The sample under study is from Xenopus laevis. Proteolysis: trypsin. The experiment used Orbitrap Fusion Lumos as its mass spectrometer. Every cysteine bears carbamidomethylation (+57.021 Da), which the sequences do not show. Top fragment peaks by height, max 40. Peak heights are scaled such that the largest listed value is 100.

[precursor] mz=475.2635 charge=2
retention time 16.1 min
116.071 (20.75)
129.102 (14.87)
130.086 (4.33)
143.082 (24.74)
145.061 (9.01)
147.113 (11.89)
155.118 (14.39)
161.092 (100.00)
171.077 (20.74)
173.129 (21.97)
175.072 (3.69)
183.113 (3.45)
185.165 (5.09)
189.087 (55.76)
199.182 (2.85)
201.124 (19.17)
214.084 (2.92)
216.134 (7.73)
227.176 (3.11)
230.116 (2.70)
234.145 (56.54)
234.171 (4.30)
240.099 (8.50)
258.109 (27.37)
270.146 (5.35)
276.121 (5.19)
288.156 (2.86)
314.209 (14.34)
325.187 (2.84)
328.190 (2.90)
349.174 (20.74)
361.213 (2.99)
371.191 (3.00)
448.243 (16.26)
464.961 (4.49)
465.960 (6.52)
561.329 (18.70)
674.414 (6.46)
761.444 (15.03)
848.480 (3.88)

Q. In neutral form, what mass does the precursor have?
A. 948.512 Da [(m/z − 1.00728) × 2].

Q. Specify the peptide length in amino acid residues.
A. Its length is 9 residues.

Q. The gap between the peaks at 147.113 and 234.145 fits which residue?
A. Observed difference: 87.032. Matching residue: serine (S). Residue mass: 87.032.

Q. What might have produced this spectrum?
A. TSSILVDSK, high

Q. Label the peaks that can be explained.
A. 129.102 is y1-H2O; 130.086 is y1-NH3; 147.113 is y1; 161.092 is a2; 171.077 is b2-H2O; 173.129 is int(SI-CO); 175.072 is int(SS); 183.113 is int(SI-H2O); 189.087 is b2; 199.182 is int(IL-CO); 201.124 is int(SI); 216.134 is y2-H2O; 227.176 is int(IL); 234.145 is y2; 258.109 is b3-H2O; 270.146 is int(SSI-H2O); 276.121 is b3; 288.156 is int(SSI); 314.209 is int(SIL); 328.190 is int(LVD); 349.174 is y3; 371.191 is b4-H2O; 448.243 is y4; 561.329 is y5; 674.414 is y6; 761.444 is y7; 848.480 is y8

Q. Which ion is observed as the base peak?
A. The peak at m/z 161.092 is a2: the first 2 residues (TS), charge 1+, minus CO.